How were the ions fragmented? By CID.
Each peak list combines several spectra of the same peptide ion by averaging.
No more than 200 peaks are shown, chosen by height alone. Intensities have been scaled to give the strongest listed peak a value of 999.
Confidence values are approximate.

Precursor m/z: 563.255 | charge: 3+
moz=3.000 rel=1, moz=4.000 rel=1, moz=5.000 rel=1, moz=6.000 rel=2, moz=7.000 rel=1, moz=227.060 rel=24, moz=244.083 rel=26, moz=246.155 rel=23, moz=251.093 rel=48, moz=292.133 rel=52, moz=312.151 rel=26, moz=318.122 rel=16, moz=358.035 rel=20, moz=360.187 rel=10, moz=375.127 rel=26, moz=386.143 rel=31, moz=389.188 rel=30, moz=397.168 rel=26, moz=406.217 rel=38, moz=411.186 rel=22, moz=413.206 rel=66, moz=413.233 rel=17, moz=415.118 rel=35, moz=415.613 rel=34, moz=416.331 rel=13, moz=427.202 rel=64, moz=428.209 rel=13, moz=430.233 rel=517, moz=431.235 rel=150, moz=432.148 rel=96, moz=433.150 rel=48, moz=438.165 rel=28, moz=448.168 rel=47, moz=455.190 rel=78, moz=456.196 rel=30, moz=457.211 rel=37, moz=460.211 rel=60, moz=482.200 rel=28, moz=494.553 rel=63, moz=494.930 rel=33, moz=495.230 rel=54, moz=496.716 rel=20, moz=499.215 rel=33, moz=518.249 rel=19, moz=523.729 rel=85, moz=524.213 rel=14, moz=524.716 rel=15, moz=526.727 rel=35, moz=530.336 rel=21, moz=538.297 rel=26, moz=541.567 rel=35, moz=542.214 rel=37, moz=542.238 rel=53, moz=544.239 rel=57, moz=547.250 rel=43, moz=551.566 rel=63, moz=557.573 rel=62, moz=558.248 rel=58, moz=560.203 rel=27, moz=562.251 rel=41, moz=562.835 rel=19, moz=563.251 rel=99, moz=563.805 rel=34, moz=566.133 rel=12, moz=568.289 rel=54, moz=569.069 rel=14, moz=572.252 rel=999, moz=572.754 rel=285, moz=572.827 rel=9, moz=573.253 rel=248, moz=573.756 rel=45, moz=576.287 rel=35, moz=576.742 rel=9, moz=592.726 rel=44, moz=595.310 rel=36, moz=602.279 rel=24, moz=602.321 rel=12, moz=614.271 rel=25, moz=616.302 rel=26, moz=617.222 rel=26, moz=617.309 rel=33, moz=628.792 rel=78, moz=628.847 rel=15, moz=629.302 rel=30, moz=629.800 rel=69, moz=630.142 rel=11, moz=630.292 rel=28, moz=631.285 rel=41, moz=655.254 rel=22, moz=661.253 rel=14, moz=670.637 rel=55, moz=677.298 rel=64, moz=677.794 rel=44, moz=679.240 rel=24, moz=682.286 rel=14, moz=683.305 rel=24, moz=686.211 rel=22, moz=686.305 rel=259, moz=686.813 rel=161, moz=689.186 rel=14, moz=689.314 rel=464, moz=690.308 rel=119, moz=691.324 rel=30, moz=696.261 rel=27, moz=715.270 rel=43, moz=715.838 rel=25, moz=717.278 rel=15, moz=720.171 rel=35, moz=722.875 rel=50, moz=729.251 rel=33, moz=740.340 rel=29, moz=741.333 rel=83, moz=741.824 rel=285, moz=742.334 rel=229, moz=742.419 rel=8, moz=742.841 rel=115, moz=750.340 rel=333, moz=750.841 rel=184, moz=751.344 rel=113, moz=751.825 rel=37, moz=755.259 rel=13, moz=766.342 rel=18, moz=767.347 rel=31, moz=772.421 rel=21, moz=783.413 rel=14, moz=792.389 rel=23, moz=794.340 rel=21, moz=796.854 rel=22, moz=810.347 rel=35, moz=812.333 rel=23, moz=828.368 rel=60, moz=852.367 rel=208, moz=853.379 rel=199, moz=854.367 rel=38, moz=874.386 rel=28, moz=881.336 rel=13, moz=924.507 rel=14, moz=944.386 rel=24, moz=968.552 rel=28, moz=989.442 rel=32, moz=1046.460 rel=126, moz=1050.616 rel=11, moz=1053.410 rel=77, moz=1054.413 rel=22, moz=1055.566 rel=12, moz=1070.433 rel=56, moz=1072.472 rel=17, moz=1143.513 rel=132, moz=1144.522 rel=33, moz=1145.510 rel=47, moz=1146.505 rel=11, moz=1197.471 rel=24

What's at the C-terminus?
R, arginine.

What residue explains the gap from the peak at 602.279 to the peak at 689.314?
A gap of 87.035 fits serine (S), residue mass 87.032.

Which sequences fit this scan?
GMQDIPGHYSGDPSAR (firm, 99%)

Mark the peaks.
246.155 → y2
430.233 → y4
602.279 → y6
689.314 → y7
852.367 → y8
989.442 → y9
495.230 → y9++
1046.460 → y10
523.729 → y10++
628.792 → y12++
686.305 → y13++
750.340 → y14++
544.239 → y15+++
432.148 → b4
1143.513 → b11
572.252 → b11++
413.206 → y4-NH3
677.298 → y13-H2O++
741.333 → y14-H2O++
741.824 → y14-NH3++
415.118 → b4-NH3
682.286 → b7-NH3
557.573 → p-NH3+++
563.251 → p+++
292.133 → internal PGH
375.127 → internal MQD
542.238 → internal PGHYS
431.235 → y4 M+1
433.150 → b4 M+1
572.754 → b11++ M+1
573.253 → b11++ M+2
573.756 → b11++ M+3
629.302 → y12++ M+1
677.794 → y13-H2O++ M+1
686.813 → y13++ M+1
690.308 → y7 M+1
742.334 → y14-NH3++ M+1
742.841 → y14-NH3++ M+2
750.841 → y14++ M+1
751.344 → y14++ M+2
853.379 → y8 M+1
1144.522 → b11 M+1